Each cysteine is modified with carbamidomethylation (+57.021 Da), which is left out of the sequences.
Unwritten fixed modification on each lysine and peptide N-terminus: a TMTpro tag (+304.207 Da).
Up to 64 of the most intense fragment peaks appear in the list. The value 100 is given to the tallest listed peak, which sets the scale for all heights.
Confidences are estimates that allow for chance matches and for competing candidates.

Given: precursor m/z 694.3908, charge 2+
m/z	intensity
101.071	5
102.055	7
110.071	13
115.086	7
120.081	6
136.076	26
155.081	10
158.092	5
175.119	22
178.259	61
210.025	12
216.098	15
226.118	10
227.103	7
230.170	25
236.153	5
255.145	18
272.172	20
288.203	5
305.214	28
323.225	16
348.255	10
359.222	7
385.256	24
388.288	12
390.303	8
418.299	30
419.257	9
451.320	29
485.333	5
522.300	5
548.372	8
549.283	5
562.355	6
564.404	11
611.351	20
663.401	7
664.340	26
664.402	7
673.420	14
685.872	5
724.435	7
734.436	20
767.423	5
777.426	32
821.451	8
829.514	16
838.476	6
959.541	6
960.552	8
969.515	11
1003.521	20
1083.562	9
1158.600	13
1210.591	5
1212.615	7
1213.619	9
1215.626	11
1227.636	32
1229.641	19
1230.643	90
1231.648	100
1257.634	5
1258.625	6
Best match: NMNLPEIPR (0.99)
Monoisotopic mass: 1386.7614 Da | Matched intensity: 27% | Bonds covered: 7 of 8 | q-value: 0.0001 | Species: Mus musculus
Matched peaks: y1 at 175.119, y2 at 272.172, y3 at 385.256, y5 at 611.351, y6 at 724.435, y7 at 838.476, y8 at 969.515, b1 at 419.257, b3 at 664.340, b4 at 777.426, b6 at 1003.521, y1-NH3 at 158.092, y2-NH3 at 255.145, y7-NH3 at 821.451, a2 at 522.300, precursor-NH3^2 at 685.872, imm. E at 102.055, tag ion at 305.214

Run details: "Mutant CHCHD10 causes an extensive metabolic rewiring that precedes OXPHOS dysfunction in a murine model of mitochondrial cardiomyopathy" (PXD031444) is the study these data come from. Species: Mus musculus. Experimental condition: material: heart. The digesting enzyme was trypsin. Spectra were acquired by HCD fragmentation; the instrument was Orbitrap Fusion Lumos.